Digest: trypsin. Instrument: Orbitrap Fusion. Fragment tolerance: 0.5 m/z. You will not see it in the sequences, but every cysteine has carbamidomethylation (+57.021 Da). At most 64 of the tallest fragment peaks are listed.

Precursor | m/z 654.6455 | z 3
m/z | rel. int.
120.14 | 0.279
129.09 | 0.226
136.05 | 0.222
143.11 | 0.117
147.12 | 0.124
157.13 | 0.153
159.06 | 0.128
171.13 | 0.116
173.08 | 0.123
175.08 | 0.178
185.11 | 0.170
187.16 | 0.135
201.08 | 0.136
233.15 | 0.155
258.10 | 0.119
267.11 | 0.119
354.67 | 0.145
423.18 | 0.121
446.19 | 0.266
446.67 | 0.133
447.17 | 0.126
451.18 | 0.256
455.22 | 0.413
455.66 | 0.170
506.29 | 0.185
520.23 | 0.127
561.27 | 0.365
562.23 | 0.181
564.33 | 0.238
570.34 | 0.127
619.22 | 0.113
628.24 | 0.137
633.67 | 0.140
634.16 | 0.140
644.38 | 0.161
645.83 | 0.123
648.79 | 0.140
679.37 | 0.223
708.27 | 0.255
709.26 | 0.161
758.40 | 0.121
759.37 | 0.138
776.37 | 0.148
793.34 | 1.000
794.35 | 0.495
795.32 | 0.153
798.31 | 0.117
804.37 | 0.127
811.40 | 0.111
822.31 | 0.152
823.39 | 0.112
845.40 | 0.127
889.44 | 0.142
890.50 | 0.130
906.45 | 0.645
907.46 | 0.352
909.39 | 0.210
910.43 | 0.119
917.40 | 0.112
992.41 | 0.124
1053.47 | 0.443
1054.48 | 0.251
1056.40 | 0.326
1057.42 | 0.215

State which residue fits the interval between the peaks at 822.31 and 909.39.
Gap: 87.08 | Match: serine (S) | Residue mass: 87.03

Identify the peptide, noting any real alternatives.
#1 RGM[+15.9949]SIM[+15.9949]NSFINDIFER | high, 99%

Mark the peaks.
175.08: y1+
451.18: y3+
564.33: y4+
679.37: y5+
793.34: y6+
906.45: y7+
1053.47: y8+
628.24: y10++
561.27: b5+
708.27: b6+
354.67: b6++
822.31: b7+
909.39: b8+
455.22: b8++
1056.40: b9+
776.37: y6-NH3+
889.44: y7-NH3+
446.19: b8-H2O++
129.09: a1+
648.79: prec-H2O+++
120.14: imm(F)
562.23: b5+ M+1
794.35: y6+ M+1
907.46: y7+ M+1
910.43: b8+ M+1
1054.48: y8+ M+1
1057.42: b9+ M+1